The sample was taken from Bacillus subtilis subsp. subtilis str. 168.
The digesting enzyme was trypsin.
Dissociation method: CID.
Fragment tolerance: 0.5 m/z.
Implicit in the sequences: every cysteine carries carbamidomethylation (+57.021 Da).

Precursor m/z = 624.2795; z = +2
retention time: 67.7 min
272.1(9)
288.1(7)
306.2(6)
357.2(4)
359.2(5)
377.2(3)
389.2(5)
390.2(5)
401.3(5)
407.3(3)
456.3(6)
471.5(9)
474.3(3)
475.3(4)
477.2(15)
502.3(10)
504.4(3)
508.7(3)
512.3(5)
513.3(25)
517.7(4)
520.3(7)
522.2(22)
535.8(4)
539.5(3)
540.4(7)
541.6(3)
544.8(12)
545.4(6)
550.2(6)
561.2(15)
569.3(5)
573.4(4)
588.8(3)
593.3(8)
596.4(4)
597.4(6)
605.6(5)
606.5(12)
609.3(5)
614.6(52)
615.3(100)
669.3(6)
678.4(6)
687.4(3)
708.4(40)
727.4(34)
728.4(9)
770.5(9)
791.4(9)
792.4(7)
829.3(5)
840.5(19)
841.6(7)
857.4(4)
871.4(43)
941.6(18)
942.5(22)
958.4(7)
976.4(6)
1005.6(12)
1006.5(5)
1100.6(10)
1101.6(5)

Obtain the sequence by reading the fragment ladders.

Precursor record: m/z 624.2795 | charge 2+ | neutral mass 1246.544 Da.

y ladder, read from the C-terminal end, beginning with water plus a proton (19.018):
y2 272.1: +253.1 = maybe P + R; order not shown
y3 401.3: +129.2 = E
y4 561.2: +159.9 = C(+57.02)
y5 708.4: +147.2 = F
y6 871.4: +163.0 = Y
y7 942.5: +71.1 = A
y9 1100.6: +158.1 = maybe A + S, or G + T; order not shown
Gap from the last y ion to MH+: 147.0 = F

With a proton (1.007) as the starting point, the b ladder from the N-terminus reads:
b? 306.2: +305.2 = unidentified residues
b? 377.2: +71.0 = A
b? 540.4: +163.2 = Y
b? 687.4: +147.0 = F
b? 976.4: +289.0 = maybe C(+57.02) + E; order not shown
End of the b ladder to MH+ - H2O: 253.1 = maybe P + R; order not shown

Reading, N- to C-terminus: F[158.1]AYFCE[253.1] (unresolved stretches are given as masses).

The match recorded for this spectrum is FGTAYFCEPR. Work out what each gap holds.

Gap 158.1 -> GT (158.069)
Gap 253.1 -> PR (253.154)
Its calculated mass is 1246.544 Da, and the precursor gives 1246.544.

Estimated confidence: 99%
Ions assigned:
615.3: parent-H2O^2
871.4: y6
708.4: y5
513.3: y8-H2O^2
522.2: b5-H2O or y8^2
942.5: y7
561.2: y4
1100.6: y9
272.1: y2
288.1: b3-H2O
958.4: b8-H2O
540.4: b5
976.4: b8
669.3: b6-H2O
306.2: b3
401.3: y3
359.2: b4-H2O
829.3: b7-H2O
1101.6: y9 M+1
687.4: b6
377.2: b4